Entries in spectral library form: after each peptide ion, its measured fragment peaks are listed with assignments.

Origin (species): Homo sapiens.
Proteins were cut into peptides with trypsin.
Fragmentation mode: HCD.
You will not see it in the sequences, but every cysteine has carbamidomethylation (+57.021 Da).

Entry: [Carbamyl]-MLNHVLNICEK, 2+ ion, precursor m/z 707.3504
101.071 21
102.055 7 imm(E)
104.053 20 imm(M)
110.072 83 imm(H)
120.081 100
129.102 89 y1-H2O
130.086 42 y1-NH3
133.043 19 imm(C(cam))
133.086 31
136.076 44
141.102 7
143.117 17
147.059 9 a1
147.113 66 y1
155.082 6
155.117 5
157.097 6
157.133 5
159.092 13
159.113 6
169.097 6
171.113 7
173.129 22
175.054 43 b1
175.119 32
177.113 6
183.112 14
183.149 25
185.092 6
185.128 6
185.165 8
187.144 8
190.051 7
197.129 7
199.181 5
200.140 7
201.123 19
211.144 16
213.160 5
215.139 7
216.134 8
217.136 15
225.121 6
226.119 7
227.175 5
228.135 20
230.114 7
237.134 8
240.134 16
242.150 32
244.166 13
252.107 15
258.146 31 y2-H2O
262.087 6
276.155 7 y2
290.080 7
304.821 15
327.203 6 internal VLN
355.232 6
410.305 14
431.258 5
436.187 41 y3
468.238 15
496.228 5
506.763 20 y8++
507.272 9
511.241 6 a4
537.755 5
539.238 20 b4
546.273 6
546.768 5
549.270 14 y4
550.281 7
555.275 7 y9-NH3++
563.788 15 y9++
577.352 6
595.302 9
620.326 6 y10++
621.269 5
638.306 15 b5
662.309 18
663.308 27 y5
677.346 7
685.847 19
690.351 6
691.389 6
698.839 7 prec-NH3++
751.405 5
776.397 53 y6
777.391 15
822.419 8
865.436 24 b7
866.420 7
875.461 26 y7
880.438 5
944.378 7
945.383 8
1012.521 25 y8
1047.541 6
1126.570 9 y9
Chance of being right: 99%

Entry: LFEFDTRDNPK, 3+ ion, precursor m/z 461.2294
100.048 4
101.071 10
102.055 27 imm(E)
104.053 4
110.072 25
112.076 5
117.055 5
117.103 4
120.081 100 imm(F)
129.066 3
129.102 54 y1-H2O
130.049 4
130.086 31 y1-NH3
133.085 16
136.076 26
141.102 3
147.113 52 y1
159.092 3
161.081 9
169.097 3
173.092 4
177.112 8
181.060 9
185.092 11
186.091 4
187.108 5
187.145 20
195.123 22
199.072 5
199.180 4
201.124 17
203.103 5
205.107 5
213.087 4
215.139 8
227.066 4
228.134 3
230.150 4
231.114 9
233.165 44 a2
234.145 17
234.165 4
239.149 35
244.166 26 y2
248.160 15
249.126 27
251.150 4
258.108 9
260.196 11
261.159 4 b2
277.118 14
358.208 5 y3
359.027 16
365.696 47 y6++
373.178 7
390.712 31
396.187 12
426.251 4
429.088 11
443.247 4
448.238 3
453.757 10
454.006 5
472.240 4
487.224 9 internal TRDN
488.237 5
496.746 37 y8++
500.270 4
513.638 4
538.244 4
541.273 4
552.260 25 y9-H2O++
561.264 52 y9++
567.659 11
576.799 20
579.283 10
584.288 9
585.830 35
605.003 4
611.009 4
611.342 9
630.772 3
634.311 31
634.801 72 y10++
641.808 14
642.845 4
644.358 4
692.345 3
708.317 9
730.380 15 y6
746.322 5
809.363 5
828.384 3 y7-NH3
845.402 10 y7
860.345 8
878.370 10
921.391 4
992.489 18 y8
1002.474 3
1025.422 12
Chance of being right: 99%

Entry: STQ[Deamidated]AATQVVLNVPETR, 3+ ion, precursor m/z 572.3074
110.072 4
116.071 8
120.081 5
129.067 3
129.103 5
136.077 4
143.082 9 internal AA
147.114 4
155.082 3 internal AT-H2O
158.093 3 y1-NH3
161.093 8 a2
171.077 10 b2-H2O
171.150 2
173.093 1 internal AT
175.120 14 y1
183.114 3
185.166 5 internal VL-CO
186.124 4 internal NV-CO
189.088 10 b2
199.108 2 internal PE-CO
199.182 1
200.140 2 internal QV-CO
201.088 3 internal Q[Deamidated]A
201.124 4
211.109 2
212.104 3 internal TQ-H2O
213.088 1
213.161 3 internal VL
214.120 1 internal NV
216.136 3
226.119 3
227.103 4 internal PE
228.135 14 internal QV
229.119 1
230.115 7 internal TQ
232.142 1
251.636 14 y4++
259.142 4 y2-NH3
272.124 5 internal Q[Deamidated]AA
272.173 4
276.168 44 y2
282.182 3
283.142 2
288.204 2
300.120 8 b3-H2O
318.132 2 b3
327.204 5 internal QVV
328.151 1 internal PET
329.182 4 internal TQV
336.155 2
337.154 5
353.145 1
354.179 1
355.164 2
371.155 5 b4-H2O
389.169 4 b4
394.697 1
400.221 3 internal ATQV
405.211 6 y3
411.237 3
424.179 4
440.161 2
442.193 3 b5-H2O
460.203 4 b5
462.741 2
467.228 1
471.261 2
485.238 14 y4-NH3
502.264 100 y4
507.218 4
525.233 4
542.291 5
543.241 3 b6-H2O
543.304 1
561.256 4 b6
570.331 1
582.291 3
600.302 2
601.335 17 y5
628.342 2
653.291 4
654.287 3
671.301 10 b7-H2O
681.356 1
689.312 8 b7
698.350 10 y6-NH3
715.377 56 y6
726.348 4
735.335 2
752.355 7
770.367 8 b8-H2O
788.379 9 b8
811.435 8 y7-NH3
828.461 40 y7
839.440 2
869.439 3 b9-H2O
910.501 4 y8-NH3
916.533 3
927.529 15 y8
1026.602 5 y9
Chance of being right: 99%

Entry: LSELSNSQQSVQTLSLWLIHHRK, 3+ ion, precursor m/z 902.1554
110.072 7 imm(H)
110.368 3
110.375 4
125.108 3
129.103 5 y1-H2O
129.351 3
130.051 3
155.118 3
159.092 5 imm(W)
169.957 3
173.128 27 a2
175.119 5
175.815 3
183.113 45 b2-H2O
185.054 5
185.129 10
189.087 4 internal SE-CO
189.988 3
197.128 10 internal TL-H2O
199.071 17 internal SE-H2O
201.123 31 b2
202.082 6 internal SN
208.732 3
215.138 9 internal TL
216.099 6 internal SQ
217.082 23 internal SE
225.122 5 internal EL-H2O
243.134 8 internal EL
254.150 29
271.105 4 internal SNS-H2O
272.087 4
272.159 18
275.125 5 internal HH
284.161 4
289.116 5 internal SNS
294.170 5
297.156 9
303.213 10 y2
312.154 100 b3-H2O
312.183 5
330.166 57 b3
339.239 6
340.150 6
349.150 5
354.165 5
355.157 4
363.167 5
381.178 10
399.186 18
415.257 5 internal TLSL
417.201 5 internal SELS
426.200 5
440.272 39 y3
449.234 24
454.228 5
495.221 5
495.292 7 y7++
545.230 6
577.332 73 y4
690.416 33 y5
702.917 8
709.357 7
757.938 7 y12-NH3++
766.451 5 y12++
766.957 7 y12++ M+1
772.415 6
803.495 21 y6
815.972 5 y13++
816.484 7
850.487 8 y14-H2O++
859.496 22 y14++
859.990 42 y14++ M+1
915.015 10 y15-NH3++
915.503 19
923.525 8 y15++
979.043 27 y16-NH3++
987.560 6 y16++
989.583 37 y7
1022.562 20 y17-NH3++
1031.067 28 y17++
1031.574 62 y17++ M+1
1079.584 10 y18-NH3++
1080.077 17 y18-NH3++ M+1
1088.088 32 y18++
1102.653 8 y8
1114.598 10
1115.115 7
1123.106 22 y19-NH3++
1123.598 40 y19-NH3++ M+1
1131.604 52 y19++
1179.649 19 y20-NH3++
1188.150 22 y20++
1189.678 34 y9
1190.701 10
1253.149 10
1303.807 6
1403.826 10 y11
1531.882 9 y12
1630.941 6 y13
2009.898 7
Chance of being right: 99%

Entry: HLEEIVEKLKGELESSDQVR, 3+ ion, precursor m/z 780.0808
101.072 5 imm(Q)
102.055 4 imm(E)
110.072 100 imm(H)
120.081 8
129.102 78
136.076 8
138.066 5
147.113 3
158.092 3 y1-NH3
169.097 3
173.129 4
175.119 18 y1
178.134 13
183.113 4
185.092 3
185.165 3
197.128 4
197.165 4
199.108 4
200.138 4
201.124 4 internal VE-CO
204.134 4
206.128 4
215.139 7 internal LE-CO
223.155 65 a2
226.119 3
227.102 9
229.118 4 internal VE
234.123 3
240.134 21 internal EK-H2O
241.081 3 internal EE-H2O
242.185 7 internal KL
243.134 10 internal LE
244.090 3 internal DQ
251.150 68 b2
258.144 6 internal EK
259.092 10 internal EE
274.187 3 y2
340.187 3
342.204 4 internal EIV
354.167 6 internal LEE-H2O
357.212 3 internal VEK
362.182 21 b3-H2O
371.231 4 internal EKL
372.176 15 internal LEE
380.193 6 b3
388.219 11
402.246 27 y3
453.235 4
470.299 4 internal IVEK
471.244 5 internal EEIV
475.250 3
485.260 4 internal LEEI
509.236 18 b4
517.280 3
537.306 5 b9-H2O++
541.318 5
546.309 4 b9++
576.299 5
594.326 6 a5
600.279 3
604.304 7 y5
622.319 19 b5
624.315 12 y11++
628.341 3
675.369 4
691.337 27 y6
694.403 3
703.378 3
721.386 16 b6
724.351 3
744.904 6 y13++
758.867 3
759.354 3
802.370 3 y7-H2O
809.432 3 y14++
809.925 4
820.378 19 y7
823.453 7
826.458 3
841.466 9
842.484 3
850.430 16 b7
858.965 4 y15++
933.463 23 y8
936.515 4
954.555 4
978.524 4 b8
980.017 4 y17++
1035.547 4 y18-H2O++
1036.032 4 y18-NH3++
1044.543 14 y18++
1062.507 11 y9
1073.608 4
1101.089 6 y19++
1101.569 7
1102.518 4
1119.526 73 y10
1247.623 27 y11
1360.705 10 y12
Chance of being right: 99%